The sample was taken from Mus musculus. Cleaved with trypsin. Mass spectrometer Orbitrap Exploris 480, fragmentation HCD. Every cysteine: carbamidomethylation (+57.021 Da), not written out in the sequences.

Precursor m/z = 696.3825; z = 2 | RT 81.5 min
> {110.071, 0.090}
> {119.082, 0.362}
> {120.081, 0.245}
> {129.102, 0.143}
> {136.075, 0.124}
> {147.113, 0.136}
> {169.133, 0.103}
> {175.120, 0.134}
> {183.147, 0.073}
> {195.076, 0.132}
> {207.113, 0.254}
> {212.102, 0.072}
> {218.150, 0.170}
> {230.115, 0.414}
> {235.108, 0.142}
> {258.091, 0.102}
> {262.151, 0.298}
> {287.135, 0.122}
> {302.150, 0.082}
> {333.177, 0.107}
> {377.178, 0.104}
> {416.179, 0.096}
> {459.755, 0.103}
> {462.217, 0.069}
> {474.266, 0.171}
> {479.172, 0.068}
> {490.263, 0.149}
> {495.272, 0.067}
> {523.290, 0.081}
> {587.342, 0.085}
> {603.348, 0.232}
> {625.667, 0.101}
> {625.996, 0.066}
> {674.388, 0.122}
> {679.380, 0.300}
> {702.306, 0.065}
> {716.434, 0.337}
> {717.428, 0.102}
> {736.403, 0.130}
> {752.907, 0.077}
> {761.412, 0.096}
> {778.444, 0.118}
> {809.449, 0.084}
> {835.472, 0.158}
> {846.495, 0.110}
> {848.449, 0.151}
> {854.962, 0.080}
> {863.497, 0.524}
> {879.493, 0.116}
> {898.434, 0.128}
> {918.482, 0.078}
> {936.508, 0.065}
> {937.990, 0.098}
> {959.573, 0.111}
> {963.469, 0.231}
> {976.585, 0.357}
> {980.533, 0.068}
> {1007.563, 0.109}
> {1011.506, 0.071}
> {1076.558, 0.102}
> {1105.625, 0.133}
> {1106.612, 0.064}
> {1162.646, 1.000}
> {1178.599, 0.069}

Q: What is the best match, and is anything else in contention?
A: TQGELFLLLDSR
Probability correct: 99%

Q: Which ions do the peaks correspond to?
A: 175.12 (y1); 262.15 (y2); 377.18 (y3); 490.26 (y4); 603.35 (y5); 716.43 (y6); 863.50 (y7); 976.59 (y8); 1105.63 (y9); 1162.65 (y10); 230.12 (b2); 287.14 (b3); 416.18 (b4); 212.10 (b2-H2O); 120.08 (imm F)

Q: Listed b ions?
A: b2, b3 and b4.

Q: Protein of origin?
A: Superkiller complex protein 2 (Skic2, Q6NZR5), residues 496 to 507 (not unique: other genes encoding it, 1).

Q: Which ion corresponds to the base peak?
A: That's y10 at m/z 1162.646, in other words the last 10 residues (GELFLLLDSR), charge 1+.

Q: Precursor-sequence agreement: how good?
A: The mass error is +3.5 ppm, as the calculated m/z is 696.3801.